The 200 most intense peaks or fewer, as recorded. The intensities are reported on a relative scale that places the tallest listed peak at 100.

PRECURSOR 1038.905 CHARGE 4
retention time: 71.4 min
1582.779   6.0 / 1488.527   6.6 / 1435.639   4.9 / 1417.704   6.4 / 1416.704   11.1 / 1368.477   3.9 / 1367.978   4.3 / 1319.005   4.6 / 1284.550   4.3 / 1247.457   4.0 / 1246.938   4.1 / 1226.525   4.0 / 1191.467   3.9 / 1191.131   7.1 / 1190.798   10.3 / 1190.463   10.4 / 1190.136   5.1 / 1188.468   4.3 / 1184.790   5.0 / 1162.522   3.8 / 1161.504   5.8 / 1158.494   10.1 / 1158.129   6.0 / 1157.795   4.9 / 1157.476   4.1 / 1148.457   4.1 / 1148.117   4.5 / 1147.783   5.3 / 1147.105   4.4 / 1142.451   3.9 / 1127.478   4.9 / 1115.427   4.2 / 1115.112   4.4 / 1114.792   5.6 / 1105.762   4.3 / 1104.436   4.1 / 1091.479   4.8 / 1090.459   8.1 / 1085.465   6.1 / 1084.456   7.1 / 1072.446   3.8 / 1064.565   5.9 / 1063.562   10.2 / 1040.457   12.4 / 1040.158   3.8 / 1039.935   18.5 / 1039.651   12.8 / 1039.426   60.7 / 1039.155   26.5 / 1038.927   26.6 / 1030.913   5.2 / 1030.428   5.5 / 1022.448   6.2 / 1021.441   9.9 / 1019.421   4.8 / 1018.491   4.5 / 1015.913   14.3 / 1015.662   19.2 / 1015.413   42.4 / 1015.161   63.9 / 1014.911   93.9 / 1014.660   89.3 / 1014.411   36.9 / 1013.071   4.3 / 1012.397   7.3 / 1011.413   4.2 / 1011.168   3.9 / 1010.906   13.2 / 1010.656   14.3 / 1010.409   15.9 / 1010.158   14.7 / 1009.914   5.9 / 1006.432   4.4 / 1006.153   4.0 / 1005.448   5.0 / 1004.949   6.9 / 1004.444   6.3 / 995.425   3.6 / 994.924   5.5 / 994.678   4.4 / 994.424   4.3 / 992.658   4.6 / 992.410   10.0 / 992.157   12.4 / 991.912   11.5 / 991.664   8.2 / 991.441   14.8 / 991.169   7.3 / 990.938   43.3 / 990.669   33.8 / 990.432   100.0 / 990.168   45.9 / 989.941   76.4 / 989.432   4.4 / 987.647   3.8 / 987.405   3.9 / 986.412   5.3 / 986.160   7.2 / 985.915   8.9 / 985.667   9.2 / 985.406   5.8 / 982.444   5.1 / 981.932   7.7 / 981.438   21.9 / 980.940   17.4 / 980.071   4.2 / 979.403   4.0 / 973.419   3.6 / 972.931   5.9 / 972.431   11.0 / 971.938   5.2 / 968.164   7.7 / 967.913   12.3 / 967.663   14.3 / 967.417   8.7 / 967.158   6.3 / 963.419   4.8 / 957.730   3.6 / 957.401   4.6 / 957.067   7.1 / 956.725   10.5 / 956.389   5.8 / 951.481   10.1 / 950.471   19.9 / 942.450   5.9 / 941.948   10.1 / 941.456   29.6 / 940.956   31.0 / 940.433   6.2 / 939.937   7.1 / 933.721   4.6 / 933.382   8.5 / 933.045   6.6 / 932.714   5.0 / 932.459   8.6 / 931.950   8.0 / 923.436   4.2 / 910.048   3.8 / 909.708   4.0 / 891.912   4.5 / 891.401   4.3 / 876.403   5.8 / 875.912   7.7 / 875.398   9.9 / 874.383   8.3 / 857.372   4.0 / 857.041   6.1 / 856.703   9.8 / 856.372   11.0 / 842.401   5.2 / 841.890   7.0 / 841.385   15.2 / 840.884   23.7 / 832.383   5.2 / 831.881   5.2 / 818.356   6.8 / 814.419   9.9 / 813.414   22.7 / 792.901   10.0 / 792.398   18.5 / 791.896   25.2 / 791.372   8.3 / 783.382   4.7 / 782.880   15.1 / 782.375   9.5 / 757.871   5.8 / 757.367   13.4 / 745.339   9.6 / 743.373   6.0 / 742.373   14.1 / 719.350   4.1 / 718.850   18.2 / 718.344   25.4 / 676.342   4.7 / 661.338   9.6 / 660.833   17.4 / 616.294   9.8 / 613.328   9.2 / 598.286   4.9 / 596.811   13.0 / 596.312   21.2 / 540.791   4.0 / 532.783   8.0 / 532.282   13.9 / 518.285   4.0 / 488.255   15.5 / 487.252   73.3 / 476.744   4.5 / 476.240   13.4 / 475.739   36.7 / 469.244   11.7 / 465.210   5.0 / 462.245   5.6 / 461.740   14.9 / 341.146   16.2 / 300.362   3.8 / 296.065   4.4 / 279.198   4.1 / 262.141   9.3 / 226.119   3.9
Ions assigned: y2 +DK 262.141 | y5 +PGA 487.252 | y6 +E 616.294 | y7 +E 745.339 | y8 +E 874.383 | y9 +F 1021.441 | y10 +S[Phospho] 1188.468 | b5 613.328 | b6 +E 742.373 | b7 +A 813.414 | b8 +H 950.471 | b8++ 475.739 | b9 +L 1063.562 | b9++ 532.282 | b10++ +Q 596.312 | b11++ +E 660.833 | b12++ +D 718.344 | b13++ +Q 782.375 | b15++ +GE 875.398 | b16++ +E 939.937 | b17++ +E 1004.444 | b18++ +C[Carbamidomethyl] 1084.456 | b20++ +FH 1226.525 | b21+++ +D 856.372 | b22+++ +C[Carbamidomethyl] 909.708 | y5-H2O 469.244 | y6-H2O 598.286 | y10-H3PO4 1090.459 | y11-H3PO4 1161.504 | y13-H3PO4 1488.527 | y23-H3PO4++ 1367.978 | precursor-H3PO4++++ 1014.411 | internal PGA 226.119 | internal PGAD 341.146 | b8++ 13C 476.240 | b8++ 13C2 476.744 | y5 13C 488.255 | b9++ 13C 532.783 | b10++ 13C 596.811 | b11++ 13C 661.338 | b12++ 13C 718.850 | b12++ 13C2 719.350 | b6 13C 743.373 | b13++ 13C 782.880 | b13++ 13C2 783.382 | b7 13C 814.419 | b21+++ 13C 856.703 | b21+++ 13C2 857.041 | b21+++ 13C3 857.372 | b22+++ 13C 910.048 | b16++ 13C 940.433 | b8 13C 951.481 | b17++ 13C 1004.949 | b17++ 13C2 1005.448 | precursor-H3PO4++++ 13C 1014.660 | precursor-H3PO4++++ 13C2 1014.911 | precursor-H3PO4++++ 13C3 1015.161 | y9 13C 1022.448 | b9 13C 1064.565 | y23-H3PO4++ 13C 1368.477
Peptide call: LLRDDEAHLQEDQGEEEC[Carbamidomethyl]FHDC[Carbamidomethyl]S[Phospho]AS[Phospho]FEEEPGADK
Confidence in the match: high
PTMs: carbamidomethylation on C18, carbamidomethylation on C22, phosphorylation on S23 and phosphorylation on S25
Formula: C164H244N46O73P2S2
Calculated monoisotopic mass: 4151.5711 Da
Matched intensity: 38%
Backbone bonds with an ion: 23 of 33
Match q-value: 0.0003
Protein's organism: Homo sapiens
Neutral mass: 4151.591 Da

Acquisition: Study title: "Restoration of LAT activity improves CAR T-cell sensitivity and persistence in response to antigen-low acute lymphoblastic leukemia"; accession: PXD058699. The sample originates from Homo sapiens. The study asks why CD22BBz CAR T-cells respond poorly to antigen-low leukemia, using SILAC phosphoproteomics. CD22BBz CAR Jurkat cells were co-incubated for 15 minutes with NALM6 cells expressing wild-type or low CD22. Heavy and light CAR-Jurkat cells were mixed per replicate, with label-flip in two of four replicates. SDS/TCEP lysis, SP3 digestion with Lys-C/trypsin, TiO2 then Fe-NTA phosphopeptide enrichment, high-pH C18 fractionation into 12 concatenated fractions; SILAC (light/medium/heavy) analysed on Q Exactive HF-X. Enzyme used for proteolysis: trypsin. The measurements used Q Exactive HF-X as the mass spectrometer and HCD for fragmentation.